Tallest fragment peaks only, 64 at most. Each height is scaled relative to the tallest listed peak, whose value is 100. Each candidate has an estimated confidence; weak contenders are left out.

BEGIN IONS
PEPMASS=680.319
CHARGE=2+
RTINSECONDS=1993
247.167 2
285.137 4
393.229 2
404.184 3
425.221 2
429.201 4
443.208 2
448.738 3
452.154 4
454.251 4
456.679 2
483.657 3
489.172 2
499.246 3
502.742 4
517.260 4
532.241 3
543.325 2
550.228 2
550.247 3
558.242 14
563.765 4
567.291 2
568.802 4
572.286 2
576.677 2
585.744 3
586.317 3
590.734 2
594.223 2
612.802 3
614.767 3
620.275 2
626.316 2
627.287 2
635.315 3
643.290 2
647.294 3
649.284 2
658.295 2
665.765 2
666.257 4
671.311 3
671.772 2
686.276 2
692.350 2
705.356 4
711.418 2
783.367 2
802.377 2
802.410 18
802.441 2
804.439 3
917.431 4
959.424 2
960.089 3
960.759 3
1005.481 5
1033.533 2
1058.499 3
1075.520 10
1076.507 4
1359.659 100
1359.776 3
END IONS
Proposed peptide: HFASDPC(cam)WLAR (prob. 0.99)
Calculated monoisotopic mass: 1358.6190 Da | Matched intensity: 21% | Cleavages seen: 5 of 10 | Organism: Arabidopsis thaliana | Observed mass: 1358.623 Da | Order not shown by the fragments: H1-F2, C7-R11
Peaks accounted for: y6 (802.410) | b5 (558.242) | y9 (1075.520) | b2 (285.137) | y7 (917.431) | y8(2+) (502.742) | y5 (705.356) | prec-H2O(2+) (671.311) | y9-NH3 (1058.499) | b4 (443.208)

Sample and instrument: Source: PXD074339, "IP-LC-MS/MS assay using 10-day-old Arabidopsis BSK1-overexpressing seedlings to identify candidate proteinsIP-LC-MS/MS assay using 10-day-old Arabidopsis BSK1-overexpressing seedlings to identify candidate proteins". Source organism: Arabidopsis thaliana. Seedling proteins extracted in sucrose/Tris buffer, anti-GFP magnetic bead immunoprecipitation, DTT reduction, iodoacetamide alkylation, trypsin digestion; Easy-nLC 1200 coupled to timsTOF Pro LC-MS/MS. Peptides were produced with trypsin as the protease. Recorded with CID fragmentation (instrument: timsTOF Pro).